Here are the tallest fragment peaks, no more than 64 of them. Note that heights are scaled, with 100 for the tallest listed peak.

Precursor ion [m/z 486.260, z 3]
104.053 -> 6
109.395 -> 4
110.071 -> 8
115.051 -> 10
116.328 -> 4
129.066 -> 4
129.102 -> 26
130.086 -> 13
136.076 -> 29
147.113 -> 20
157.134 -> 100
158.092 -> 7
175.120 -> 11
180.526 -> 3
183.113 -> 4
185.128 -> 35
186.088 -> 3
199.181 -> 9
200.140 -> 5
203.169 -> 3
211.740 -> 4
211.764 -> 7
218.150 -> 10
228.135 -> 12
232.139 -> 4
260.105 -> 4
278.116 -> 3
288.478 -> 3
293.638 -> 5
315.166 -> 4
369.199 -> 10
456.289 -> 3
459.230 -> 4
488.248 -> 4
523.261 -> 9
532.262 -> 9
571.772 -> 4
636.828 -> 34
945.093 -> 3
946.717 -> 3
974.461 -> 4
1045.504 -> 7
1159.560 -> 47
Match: ALINAGHRYENAK
Probability correct: 99%
Close rivals: nothing close
Elemental formula: C63H101N21O19; Matched intensity: 76%; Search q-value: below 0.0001; Species: Bacillus subtilis; Residues whose order the peaks leave open: A1-L2, A5-G6, H7-N11
Assignments: {"110.071": "immonium H", "129.066": "internal-AG", "129.102": "y1-H2O+", "130.086": "y1-NH3+", "136.076": "immonium Y", "147.113": "y1+", "157.134": "a2+", "158.092": "internal-NA-CO", "185.128": "b2+", "186.088": "internal-NA", "200.140": "y2-H2O+", "218.150": "y2+", "228.135": "internal-IN", "315.166": "y3-NH3+", "459.230": "y7++", "523.261": "y9++", "571.772": "y10-NH3++", "636.828": "y11++", "1045.504": "y9+", "1159.560": "y10+"}

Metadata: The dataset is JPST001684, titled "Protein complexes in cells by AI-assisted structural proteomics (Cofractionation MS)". Organism(s): Bacillus subtilis subsp. subtilis str. 168. Experimental condition: strain: 168. Digest: trypsin. The mass spectrometer used for acquisition was Q Exactive.